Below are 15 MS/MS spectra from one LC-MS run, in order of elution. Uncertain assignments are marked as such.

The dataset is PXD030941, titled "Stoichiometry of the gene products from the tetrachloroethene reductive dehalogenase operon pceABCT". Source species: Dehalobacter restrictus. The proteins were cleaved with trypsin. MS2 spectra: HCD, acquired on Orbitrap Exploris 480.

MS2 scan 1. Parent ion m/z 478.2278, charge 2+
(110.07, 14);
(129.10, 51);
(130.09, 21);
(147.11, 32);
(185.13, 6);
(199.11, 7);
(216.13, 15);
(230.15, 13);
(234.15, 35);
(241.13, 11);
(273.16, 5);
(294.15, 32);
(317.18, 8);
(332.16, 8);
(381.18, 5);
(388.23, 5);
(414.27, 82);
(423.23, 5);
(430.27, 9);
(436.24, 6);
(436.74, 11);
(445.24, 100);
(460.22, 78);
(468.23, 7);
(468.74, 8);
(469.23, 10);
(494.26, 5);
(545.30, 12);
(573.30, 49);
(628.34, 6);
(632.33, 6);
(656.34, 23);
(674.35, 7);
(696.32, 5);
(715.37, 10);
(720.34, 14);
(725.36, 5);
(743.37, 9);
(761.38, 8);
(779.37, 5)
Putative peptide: HDVEEAQK, probability 60%
Measured neutral mass: 954.441 Da
Labelled peaks:
mz,ion
129.10,y1-H2O
147.11,y1
130.09,y1-NH3
110.07,imm. H
Further peaks fit a co-eluting peptide: TRSDIM[Oxidation]SK/2 at m/z 477.24, with y2 234.15, y3 381.18, b4 460.22, y4 494.26, b5 573.30, y6 696.32, b6 720.34

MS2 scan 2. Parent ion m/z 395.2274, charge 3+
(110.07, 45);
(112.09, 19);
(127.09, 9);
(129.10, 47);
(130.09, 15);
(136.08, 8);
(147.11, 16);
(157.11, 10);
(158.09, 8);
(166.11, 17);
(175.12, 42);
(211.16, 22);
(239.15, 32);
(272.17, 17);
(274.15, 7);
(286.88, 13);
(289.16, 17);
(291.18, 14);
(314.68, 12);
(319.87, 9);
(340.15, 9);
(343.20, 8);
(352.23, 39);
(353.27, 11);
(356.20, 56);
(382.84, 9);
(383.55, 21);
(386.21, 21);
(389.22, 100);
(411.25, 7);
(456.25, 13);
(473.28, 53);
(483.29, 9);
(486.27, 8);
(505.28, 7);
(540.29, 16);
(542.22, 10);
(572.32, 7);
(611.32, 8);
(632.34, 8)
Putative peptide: RIQGTAERPR, probability 90%
Explained intensity: 39%; Measured neutral mass: 1182.660 Da; Residues the ladder does not order: R1-T5, A6-R8
Labelled peaks:
mz,ion
389.22,p-H2O^3
356.20,y6-H2O^2
175.12,y1
112.09,imm. R-NH3
272.17,y2
540.29,y4-NH3
314.68,y5^2
157.11,y1-H2O
127.09,b2-NH3^2
611.32,y5-NH3
158.09,y1-NH3
411.25,y3-NH3
505.28,b9^2

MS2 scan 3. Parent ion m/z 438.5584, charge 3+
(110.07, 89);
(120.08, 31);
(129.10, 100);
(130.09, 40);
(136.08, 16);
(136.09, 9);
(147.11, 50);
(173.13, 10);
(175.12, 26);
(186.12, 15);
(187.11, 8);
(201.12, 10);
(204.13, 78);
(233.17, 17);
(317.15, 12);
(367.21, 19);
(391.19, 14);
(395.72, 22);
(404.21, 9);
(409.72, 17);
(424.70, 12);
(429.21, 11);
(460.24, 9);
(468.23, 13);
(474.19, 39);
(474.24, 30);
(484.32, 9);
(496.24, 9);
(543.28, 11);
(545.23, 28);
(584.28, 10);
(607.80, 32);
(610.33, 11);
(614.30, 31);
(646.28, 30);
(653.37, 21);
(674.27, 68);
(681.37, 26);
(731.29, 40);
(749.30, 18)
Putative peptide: VERPQAHEYGK, probability 99%
Explained intensity: 58%; Measured neutral mass: 1312.653 Da; Residues the ladder does not order: R3-Q5
Labelled peaks:
mz,ion
129.10,y1-H2O
110.07,imm. H
204.13,y2
147.11,y1
130.09,y1-NH3
607.80,y10^2
474.24,b8^2
681.37,b6
653.37,a6
367.21,b3-H2O
409.72,b7^2
136.08,imm. Y
186.12,y2-H2O
317.15,y5^2
610.33,b5
543.28,y9^2
201.12,a2
584.28,b10^2
496.24,y4
187.11,y2-NH3

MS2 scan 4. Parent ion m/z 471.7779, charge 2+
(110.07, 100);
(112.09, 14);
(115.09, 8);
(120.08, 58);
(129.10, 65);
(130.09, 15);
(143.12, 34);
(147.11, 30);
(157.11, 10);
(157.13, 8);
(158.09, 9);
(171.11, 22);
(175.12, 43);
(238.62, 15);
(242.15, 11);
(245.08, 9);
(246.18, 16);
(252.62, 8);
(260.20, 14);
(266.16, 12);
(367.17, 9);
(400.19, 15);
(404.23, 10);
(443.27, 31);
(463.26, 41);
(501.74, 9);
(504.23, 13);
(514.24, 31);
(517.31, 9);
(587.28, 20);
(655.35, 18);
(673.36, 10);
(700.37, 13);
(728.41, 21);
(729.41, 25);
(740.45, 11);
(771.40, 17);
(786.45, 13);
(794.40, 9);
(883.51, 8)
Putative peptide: RLAEANLR, probability 98%
Explained intensity: 19%; Measured neutral mass: 941.541 Da; Residues the ladder does not order: A3-N6
Labelled peaks:
mz,ion
175.12,y1
463.26,p-NH3^2
655.35,b6
112.09,imm. R-NH3
786.45,y7
157.11,y1-H2O
673.36,y6
158.09,y1-NH3

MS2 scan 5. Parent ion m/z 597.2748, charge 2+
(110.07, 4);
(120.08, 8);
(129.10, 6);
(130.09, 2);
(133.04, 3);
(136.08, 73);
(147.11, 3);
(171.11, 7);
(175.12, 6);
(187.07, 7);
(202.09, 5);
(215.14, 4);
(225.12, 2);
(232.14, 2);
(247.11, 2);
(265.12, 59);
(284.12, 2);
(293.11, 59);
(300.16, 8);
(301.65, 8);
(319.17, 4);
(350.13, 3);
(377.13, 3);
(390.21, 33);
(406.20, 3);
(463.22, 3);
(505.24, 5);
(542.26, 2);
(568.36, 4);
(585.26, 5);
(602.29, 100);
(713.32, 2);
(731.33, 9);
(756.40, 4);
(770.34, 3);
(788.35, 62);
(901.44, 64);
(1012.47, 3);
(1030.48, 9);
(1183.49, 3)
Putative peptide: YELGEPDASGR, probability 99%
Explained intensity: 90%; Measured neutral mass: 1192.535 Da; Residues the ladder does not order: none
Labelled peaks:
mz,ion
602.29,y6
136.08,imm. Y
901.44,y9
788.35,y8
293.11,b2
265.12,a2
390.21,y4
731.33,y7
1030.48,y10
300.16,int(ELG)
301.65,y6^2
171.11,int(LG)
187.07,int(GE)
175.12,y1
585.26,y6-NH3
505.24,y5
319.17,y3
1012.47,y10-H2O
770.34,y8-H2O
463.22,b4
406.20,b3
232.14,y2
713.32,y7-H2O
284.12,int(GEP)

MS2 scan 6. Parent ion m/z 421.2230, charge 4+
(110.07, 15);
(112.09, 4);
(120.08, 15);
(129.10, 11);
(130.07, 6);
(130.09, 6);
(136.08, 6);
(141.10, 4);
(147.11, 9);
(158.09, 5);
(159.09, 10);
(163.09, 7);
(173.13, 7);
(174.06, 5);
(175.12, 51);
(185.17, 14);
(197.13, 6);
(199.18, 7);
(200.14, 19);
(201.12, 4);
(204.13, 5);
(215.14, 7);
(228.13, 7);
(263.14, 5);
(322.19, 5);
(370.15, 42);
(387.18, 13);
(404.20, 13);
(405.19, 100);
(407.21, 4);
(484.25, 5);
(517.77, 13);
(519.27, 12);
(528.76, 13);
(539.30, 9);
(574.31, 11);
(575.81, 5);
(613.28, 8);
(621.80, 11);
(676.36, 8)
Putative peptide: VINIWGADHHGHVAR, probability 90%
Explained intensity: 30%; Measured neutral mass: 1680.863 Da; Residues the ladder does not order: V1-I4, G6-D8, G11-A14
Labelled peaks:
mz,ion
175.12,y1
110.07,imm. H
185.17,a2
528.76,y10^2
621.80,y11^2
159.09,imm. W
539.30,y5
676.36,y6
613.28,y11-NH3^2
158.09,y1-NH3
407.21,y7^2
112.09,imm. R-NH3

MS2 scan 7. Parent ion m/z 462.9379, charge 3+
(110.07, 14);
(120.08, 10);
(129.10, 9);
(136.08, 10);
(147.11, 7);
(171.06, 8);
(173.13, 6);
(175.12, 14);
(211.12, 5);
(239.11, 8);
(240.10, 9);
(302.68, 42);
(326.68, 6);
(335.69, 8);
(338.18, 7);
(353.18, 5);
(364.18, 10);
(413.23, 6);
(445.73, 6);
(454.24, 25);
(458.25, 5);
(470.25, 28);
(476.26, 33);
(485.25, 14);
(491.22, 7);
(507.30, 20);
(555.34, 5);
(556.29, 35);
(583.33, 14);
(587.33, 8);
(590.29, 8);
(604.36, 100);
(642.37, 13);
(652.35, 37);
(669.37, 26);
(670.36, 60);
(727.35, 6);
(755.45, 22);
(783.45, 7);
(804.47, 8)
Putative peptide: RAGQGLSIPGFRK, probability 99%
Explained intensity: 63%; Measured neutral mass: 1385.792 Da; Residues the ladder does not order: R1-Q4, G10-R12
Labelled peaks:
mz,ion
604.36,y5
670.36,b7
302.68,y5^2
652.35,b7-H2O
470.25,b5
755.45,a8
507.30,y4
583.33,b6
642.37,a7
120.08,imm. F
129.10,y1-H2O
335.69,b7^2
587.33,y5-NH3
804.47,y7
783.45,b8
147.11,y1
326.68,b7-H2O^2
413.23,b4
458.25,int(PGFR)
555.34,a6
211.12,b2-NH3

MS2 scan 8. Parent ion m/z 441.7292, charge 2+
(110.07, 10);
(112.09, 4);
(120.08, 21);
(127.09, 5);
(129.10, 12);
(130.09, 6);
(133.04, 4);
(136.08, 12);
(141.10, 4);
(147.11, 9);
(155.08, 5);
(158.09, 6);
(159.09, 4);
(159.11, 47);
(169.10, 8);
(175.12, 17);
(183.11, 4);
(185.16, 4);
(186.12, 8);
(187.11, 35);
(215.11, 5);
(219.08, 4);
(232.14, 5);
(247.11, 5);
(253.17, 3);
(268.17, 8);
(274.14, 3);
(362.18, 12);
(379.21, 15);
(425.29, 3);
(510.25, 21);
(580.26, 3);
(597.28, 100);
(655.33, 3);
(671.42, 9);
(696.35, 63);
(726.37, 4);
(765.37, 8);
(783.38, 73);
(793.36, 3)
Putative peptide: VSVSMFGR, probability 99%
Explained intensity: 80%; Measured neutral mass: 881.444 Da; Residues the ladder does not order: none
Labelled peaks:
mz,ion
597.28,y5
783.38,y7
696.35,y6
159.11,a2
187.11,b2
510.25,y4
120.08,imm. F
175.12,y1
379.21,y3
362.18,y3-NH3
765.37,y7-H2O
268.17,b3-H2O
169.10,b2-H2O
158.09,y1-NH3
215.11,y2-NH3
232.14,y2
112.09,imm. R-NH3
219.08,int(SM)
274.14,int(SVS)
580.26,y5-NH3

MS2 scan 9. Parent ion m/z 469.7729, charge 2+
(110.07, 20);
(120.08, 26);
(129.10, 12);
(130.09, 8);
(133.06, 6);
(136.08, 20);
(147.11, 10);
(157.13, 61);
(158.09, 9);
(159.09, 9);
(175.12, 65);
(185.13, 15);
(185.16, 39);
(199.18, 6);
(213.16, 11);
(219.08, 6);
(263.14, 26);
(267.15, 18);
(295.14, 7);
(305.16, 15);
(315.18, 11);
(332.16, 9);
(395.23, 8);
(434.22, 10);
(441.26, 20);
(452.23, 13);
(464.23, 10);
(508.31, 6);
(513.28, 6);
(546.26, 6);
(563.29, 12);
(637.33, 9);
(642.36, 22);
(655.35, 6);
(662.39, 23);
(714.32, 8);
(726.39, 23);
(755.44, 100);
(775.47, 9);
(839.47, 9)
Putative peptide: VLAM[Oxidation]IFTK, probability 99%
Explained intensity: 28%; Measured neutral mass: 937.531 Da; Residues the ladder does not order: F6-T7
Labelled peaks:
mz,ion
185.16,a2
120.08,imm. F
726.39,y6
662.39,y6-CH4SO
129.10,y1-H2O
213.16,b2
147.11,y1
775.47,y7-CH4SO
839.47,y7
332.16,int(LAM[Oxidation])
130.09,y1-NH3
395.23,y3
508.31,y4
655.35,y5

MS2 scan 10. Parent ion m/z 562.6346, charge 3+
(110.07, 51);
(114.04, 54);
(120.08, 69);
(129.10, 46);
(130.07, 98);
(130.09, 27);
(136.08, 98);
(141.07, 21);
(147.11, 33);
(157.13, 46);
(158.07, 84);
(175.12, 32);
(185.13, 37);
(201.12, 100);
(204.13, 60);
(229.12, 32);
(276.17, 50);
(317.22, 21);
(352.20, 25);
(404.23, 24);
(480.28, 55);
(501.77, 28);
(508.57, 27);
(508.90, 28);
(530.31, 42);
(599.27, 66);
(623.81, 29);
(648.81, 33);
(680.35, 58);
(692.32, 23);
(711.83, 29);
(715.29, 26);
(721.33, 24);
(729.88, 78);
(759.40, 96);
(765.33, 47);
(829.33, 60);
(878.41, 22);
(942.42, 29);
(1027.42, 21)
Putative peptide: ADYLTLHIPATVDTR, probability 60%
Measured neutral mass: 1684.882 Da
Labelled peaks:
mz,ion
136.08,imm. Y
130.07,y2-NH3^2
759.40,y7
110.07,imm. H
276.17,y2
175.12,y1
352.20,int(TLH)

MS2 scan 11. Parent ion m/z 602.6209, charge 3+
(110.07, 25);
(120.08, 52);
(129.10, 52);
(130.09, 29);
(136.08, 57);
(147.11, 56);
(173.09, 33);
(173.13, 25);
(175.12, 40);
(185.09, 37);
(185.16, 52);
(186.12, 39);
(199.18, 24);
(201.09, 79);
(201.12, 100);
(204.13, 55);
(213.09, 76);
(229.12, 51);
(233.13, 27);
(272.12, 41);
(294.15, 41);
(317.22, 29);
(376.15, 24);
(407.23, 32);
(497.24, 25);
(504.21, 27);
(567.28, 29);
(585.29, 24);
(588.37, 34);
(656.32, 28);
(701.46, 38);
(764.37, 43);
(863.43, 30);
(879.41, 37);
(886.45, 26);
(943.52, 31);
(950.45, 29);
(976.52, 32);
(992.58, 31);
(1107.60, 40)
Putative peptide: EALAEAAAEADDELLM[Oxidation]K, probability 99%
Explained intensity: 34%; Measured neutral mass: 1804.841 Da; Residues the ladder does not order: E1-A2, L3-A6, A8-E9, D11-L14
Labelled peaks:
mz,ion
201.09,b2
147.11,y1
129.10,y1-H2O
272.12,int(AEA)
294.15,y2
879.41,y7
173.09,a2
407.23,y3
130.09,y1-NH3
567.28,b6-H2O
950.45,y8
656.32,b7
886.45,y8-CH4SO
585.29,b6

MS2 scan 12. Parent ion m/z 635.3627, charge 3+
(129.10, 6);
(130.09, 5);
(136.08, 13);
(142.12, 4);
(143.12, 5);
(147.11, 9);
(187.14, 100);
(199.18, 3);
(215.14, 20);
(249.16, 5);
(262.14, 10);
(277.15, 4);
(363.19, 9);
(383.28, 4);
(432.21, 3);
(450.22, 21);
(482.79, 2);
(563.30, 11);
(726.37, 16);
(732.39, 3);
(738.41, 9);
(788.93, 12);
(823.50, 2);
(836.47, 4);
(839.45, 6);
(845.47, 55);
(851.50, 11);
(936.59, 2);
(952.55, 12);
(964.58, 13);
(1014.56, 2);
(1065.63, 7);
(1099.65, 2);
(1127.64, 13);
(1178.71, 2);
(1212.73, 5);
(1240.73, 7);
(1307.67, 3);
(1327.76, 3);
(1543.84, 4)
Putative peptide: TILIRPEEIIYISTDK, probability 99%
Explained intensity: 80%; Measured neutral mass: 1903.066 Da; Residues the ladder does not order: T1-I2, P6-E7
Labelled peaks:
mz,ion
187.14,a2
845.47,y14^2
450.22,y4
215.14,b2
726.37,y6
136.08,imm. Y
952.55,b8
788.93,y13^2
563.30,y5
262.14,y2
363.19,y3
147.11,y1
1065.63,b9
129.10,y1-H2O
839.45,y7
249.16,int(IY-CO)
130.09,y1-NH3
383.28,int(LIR)
836.47,y14-H2O^2
277.15,int(IY)
1307.67,y11
732.39,y12^2
432.21,y4-H2O
823.50,b7
1178.71,b10

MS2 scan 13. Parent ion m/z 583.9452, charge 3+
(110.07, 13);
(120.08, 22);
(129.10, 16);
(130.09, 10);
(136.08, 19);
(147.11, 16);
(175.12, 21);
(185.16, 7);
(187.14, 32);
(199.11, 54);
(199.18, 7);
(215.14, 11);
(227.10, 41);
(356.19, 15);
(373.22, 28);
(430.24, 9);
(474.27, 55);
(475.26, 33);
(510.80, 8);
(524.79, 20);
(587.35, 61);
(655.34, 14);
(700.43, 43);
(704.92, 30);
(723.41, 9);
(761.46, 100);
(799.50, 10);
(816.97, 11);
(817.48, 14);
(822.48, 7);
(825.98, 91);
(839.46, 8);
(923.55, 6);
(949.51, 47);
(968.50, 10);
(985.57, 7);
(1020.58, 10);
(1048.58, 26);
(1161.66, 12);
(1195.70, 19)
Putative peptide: MNM[Oxidation]EFIEAIHELEK, probability 75%; M[Oxidation]NMEFIEAIHELEK, probability 5%; M[Oxidation]NMEFIEALHELEK, probability 5%
Measured neutral mass: 1748.814 Da
Labelled peaks, taking the likeliest candidate:
mz,ion
120.08,imm. F
147.11,y1
129.10,y1-H2O
655.34,y5
110.07,imm. H
968.50,y8
130.09,y1-NH3
839.46,y7

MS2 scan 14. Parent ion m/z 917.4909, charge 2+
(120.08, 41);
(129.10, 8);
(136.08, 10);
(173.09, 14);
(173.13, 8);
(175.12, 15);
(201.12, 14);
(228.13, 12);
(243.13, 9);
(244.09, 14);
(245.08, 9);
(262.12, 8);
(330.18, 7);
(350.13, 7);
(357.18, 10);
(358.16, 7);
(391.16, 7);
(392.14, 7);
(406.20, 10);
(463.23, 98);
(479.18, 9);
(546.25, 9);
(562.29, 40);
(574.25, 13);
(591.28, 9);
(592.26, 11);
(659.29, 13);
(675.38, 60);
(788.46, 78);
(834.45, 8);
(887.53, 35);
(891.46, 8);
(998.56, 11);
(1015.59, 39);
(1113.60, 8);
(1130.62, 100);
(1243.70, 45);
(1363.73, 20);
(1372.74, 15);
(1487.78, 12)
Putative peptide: LSFNEIDQVILVGGSSR, probability 99%
Explained intensity: 83%; Measured neutral mass: 1832.967 Da; Residues the ladder does not order: L1-S2, F3-N4, G14-S16
Labelled peaks:
mz,ion
1130.62,y11
463.23,y5
788.46,y8
675.38,y7
1243.70,y12
120.08,imm. F
562.29,y6
1015.59,y10
887.53,y9
1372.74,y13
175.12,y1
244.09,int(NE)
201.12,b2
574.25,b5-NH3
228.13,int(QV)
998.56,y10-NH3
357.18,int(NEI)
406.20,y4
243.13,int(EI)
591.28,b5
173.13,a2
262.12,int(FN)
1113.60,y11-NH3
358.16,int(EID)
330.18,b3-H2O
391.16,int(FNE)

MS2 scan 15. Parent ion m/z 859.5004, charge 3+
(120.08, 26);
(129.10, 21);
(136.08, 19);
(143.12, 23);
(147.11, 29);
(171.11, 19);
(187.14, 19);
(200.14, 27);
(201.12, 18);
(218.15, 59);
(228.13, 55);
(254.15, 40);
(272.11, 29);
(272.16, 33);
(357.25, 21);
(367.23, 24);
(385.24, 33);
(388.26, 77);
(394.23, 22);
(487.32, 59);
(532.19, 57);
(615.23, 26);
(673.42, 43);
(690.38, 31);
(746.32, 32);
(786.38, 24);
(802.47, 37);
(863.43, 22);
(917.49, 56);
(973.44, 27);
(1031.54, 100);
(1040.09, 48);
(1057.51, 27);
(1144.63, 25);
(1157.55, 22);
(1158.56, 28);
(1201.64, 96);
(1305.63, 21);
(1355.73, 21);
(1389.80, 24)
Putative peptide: IASLLPGFPLVLHGASTVLPEFVAK, probability 90%
Explained intensity: 39%; Measured neutral mass: 2575.479 Da; Residues the ladder does not order: I1-S3, P6-L12, H13-L19, P20-V23
Labelled peaks:
mz,ion
1201.64,y12-NH3
218.15,y2
1040.09,y20^2
254.15,b3-H2O
385.24,b4
272.16,b3
690.38,y6
147.11,y1
200.14,y2-H2O
120.08,imm. F
1144.63,y11-NH3
367.23,b4-H2O
129.10,y1-H2O
357.25,a4
1355.73,y13
201.12,y2-NH3